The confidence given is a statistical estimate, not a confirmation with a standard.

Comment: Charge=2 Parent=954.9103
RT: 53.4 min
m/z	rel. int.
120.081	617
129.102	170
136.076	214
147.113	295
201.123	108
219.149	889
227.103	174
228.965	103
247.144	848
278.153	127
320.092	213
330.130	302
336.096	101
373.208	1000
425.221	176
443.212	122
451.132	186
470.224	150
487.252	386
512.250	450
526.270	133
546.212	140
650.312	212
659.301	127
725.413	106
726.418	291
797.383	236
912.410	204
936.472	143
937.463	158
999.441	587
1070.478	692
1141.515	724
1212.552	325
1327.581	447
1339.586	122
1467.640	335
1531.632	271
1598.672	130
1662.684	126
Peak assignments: y3 373.208, a2 219.149, b2 247.144, y10 1141.515, y9 1070.478, Imm-F 120.081, y8 999.441, y12 1327.581, y4 487.252, y14-CH4SO 1467.640, y11 1212.552, y1 147.113, y14 1531.632, y6 797.383, Imm-Y 136.076, internal-GM[Oxidation]D 320.092, y5 650.312, y7 912.410, internal-MGM[Oxidation]D 451.132, internal-PE 227.103, y1-H2O 129.102, y4-NH3 470.224, y15-CH4SO 1598.672, y15 1662.684
Shortlist:
- VFMGM[Oxidation]DAAASDFYNPEK	98%
Modified residues: oxidation on M5
Precursor error: -0.5 ppm
Intensity explained: 78%

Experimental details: Experimental condition: organism: Metallosphaera javensis and Candidatus Micrarchaeota ARM-1; material: whole cells; treatment: co-culture with symbiont ARM-1. The proteins were cleaved with trypsin. Acquisition: HCD on Orbitrap Exploris 480.